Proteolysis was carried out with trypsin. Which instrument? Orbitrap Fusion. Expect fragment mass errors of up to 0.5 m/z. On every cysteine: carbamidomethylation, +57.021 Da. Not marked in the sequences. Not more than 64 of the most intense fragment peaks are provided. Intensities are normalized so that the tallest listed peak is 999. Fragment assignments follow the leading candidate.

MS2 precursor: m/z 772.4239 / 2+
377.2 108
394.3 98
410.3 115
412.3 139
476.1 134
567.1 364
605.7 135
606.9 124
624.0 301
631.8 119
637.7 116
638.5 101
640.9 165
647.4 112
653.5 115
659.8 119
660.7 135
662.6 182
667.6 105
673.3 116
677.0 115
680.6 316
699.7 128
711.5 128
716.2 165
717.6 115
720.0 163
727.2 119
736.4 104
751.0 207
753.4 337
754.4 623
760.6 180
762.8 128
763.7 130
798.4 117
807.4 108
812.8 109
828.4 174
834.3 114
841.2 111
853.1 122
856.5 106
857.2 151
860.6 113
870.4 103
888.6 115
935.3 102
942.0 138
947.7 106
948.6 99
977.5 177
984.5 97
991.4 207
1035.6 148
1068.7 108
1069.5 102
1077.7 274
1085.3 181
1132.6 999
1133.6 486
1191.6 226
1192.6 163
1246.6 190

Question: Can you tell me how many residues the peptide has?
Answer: Its length is 14 residues.

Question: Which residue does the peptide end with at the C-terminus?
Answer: Lysine, symbol K.

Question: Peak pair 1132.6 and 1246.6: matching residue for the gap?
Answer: That is a gap of 114.0, so it matches asparagine (N) (residue mass 114.0).

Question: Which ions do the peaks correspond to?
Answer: b4-H2O+ = 394.3, b4+ = 412.3, y4+ = 476.1, y10++ = 567.1, y11++ = 624.0, y12++ = 680.6, prec-H2O++ = 763.7, y7+ = 807.4, y9+ = 1035.6, b10+ = 1068.7, y10+ = 1132.6, y10+ M+1 = 1133.6, y11+ = 1246.6

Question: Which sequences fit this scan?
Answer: LALNPEVM(ox)ALESIK
Conf.: firm

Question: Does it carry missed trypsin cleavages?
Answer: Missed cleavages: none.

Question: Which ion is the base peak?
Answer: The ion y10+ gives the peak at m/z 1132.6; it corresponds to the last 10 residues (PEVMALESIK), charge 1+.

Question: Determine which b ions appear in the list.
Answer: b4 and b10.